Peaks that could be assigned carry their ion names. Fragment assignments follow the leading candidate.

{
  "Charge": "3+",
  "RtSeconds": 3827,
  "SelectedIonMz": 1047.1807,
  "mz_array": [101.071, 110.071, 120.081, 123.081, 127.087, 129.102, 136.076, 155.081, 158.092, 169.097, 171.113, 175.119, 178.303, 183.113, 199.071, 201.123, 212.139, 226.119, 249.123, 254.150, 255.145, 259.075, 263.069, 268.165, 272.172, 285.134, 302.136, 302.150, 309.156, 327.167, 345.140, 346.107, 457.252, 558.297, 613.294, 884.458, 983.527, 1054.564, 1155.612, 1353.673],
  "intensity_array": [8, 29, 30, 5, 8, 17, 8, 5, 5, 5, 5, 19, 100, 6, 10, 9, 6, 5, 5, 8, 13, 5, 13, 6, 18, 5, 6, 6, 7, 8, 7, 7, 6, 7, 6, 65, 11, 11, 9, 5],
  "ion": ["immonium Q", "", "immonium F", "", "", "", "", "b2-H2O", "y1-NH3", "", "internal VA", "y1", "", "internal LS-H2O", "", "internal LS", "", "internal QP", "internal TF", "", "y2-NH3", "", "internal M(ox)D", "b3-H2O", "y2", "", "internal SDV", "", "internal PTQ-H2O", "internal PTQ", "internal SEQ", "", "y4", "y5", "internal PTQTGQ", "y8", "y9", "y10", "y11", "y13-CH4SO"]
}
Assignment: ATLSEQM(ox)VATFLSDVIM(ox)DTAVPTQTGQPR
Confidence in the match: strong
Mass error: -0.3 ppm
Matched intensity: 57%
Bond coverage: 8 of 28
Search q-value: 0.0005
From protein: Basement membrane-specific heparan sulfate proteoglycan core protein (O3P69_003490, A0AAW0UMJ9)

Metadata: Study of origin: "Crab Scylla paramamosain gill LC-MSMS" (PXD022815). The sample was obtained from Scylla paramamosain. For digestion, trypsin was used. Instrument: Orbitrap Fusion Lumos (fragmentation by HCD).